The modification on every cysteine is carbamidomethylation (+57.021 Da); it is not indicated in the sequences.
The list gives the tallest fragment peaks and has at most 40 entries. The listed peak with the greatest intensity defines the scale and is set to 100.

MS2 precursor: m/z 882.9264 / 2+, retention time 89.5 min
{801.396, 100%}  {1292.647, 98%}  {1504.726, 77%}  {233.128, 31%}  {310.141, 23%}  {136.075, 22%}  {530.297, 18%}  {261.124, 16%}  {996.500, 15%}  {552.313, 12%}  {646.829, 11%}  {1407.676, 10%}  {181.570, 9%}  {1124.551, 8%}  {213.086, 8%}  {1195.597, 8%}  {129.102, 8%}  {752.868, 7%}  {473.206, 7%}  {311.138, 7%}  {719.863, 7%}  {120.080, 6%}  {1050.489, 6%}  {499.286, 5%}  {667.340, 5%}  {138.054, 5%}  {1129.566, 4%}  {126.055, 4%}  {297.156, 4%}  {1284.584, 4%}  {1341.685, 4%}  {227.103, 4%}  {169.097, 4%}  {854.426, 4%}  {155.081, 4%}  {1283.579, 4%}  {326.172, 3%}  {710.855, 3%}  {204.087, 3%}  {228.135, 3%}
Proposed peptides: {"YPPDPAQLSEDITRY": "confident"}
Modifications: none; Theoretical neutral mass: 1763.8366 Da; Explained intensity: 80%; Backbone bonds with an ion: 9 of 14; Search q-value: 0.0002; Protein's organism: Homo sapiens; Measured neutral mass: 1763.838 Da; Order not fixed by the main ion series: L8-E10, I12-Y15
Fragment matches:
{801.396, 100%} [y14^2]  {1292.647, 98%} [y11]  {1504.726, 77%} [y13]  {233.128, 31%} [a2]  {310.141, 23%} [internal-PPD]  {136.075, 22%} [imm. Y]  {530.297, 18%} [n/a]  {261.124, 16%} [b2]  {996.500, 15%} [y8]  {552.313, 12%} [y4]  {646.829, 11%} [y11^2]  {1407.676, 10%} [y12]  {181.570, 9%} [n/a]  {1124.551, 8%} [y9]  {213.086, 8%} [internal-PD]  {1195.597, 8%} [y10]  {129.102, 8%} [n/a]  {752.868, 7%} [y13^2]  {473.206, 7%} [b4]  {311.138, 7%} [n/a]  {719.863, 7%} [n/a]  {120.080, 6%} [n/a]  {1050.489, 6%} [n/a]  {499.286, 5%} [n/a]  {667.340, 5%} [y5]  {138.054, 5%} [n/a]  {1129.566, 4%} [n/a]  {126.055, 4%} [n/a]  {297.156, 4%} [internal-PAQ]  {1284.584, 4%} [n/a]  {1341.685, 4%} [n/a]  {227.103, 4%} [n/a]  {169.097, 4%} [internal-PA]  {854.426, 4%} [n/a]  {155.081, 4%} [n/a]  {1283.579, 4%} [n/a]  {326.172, 3%} [n/a]  {710.855, 3%} [n/a]  {204.087, 3%} [n/a]  {228.135, 3%} [n/a]

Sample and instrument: Sampled organism(s): Homo sapiens. enzyme=chymotrypsin. Instrument: Orbitrap Eclipse, HCD.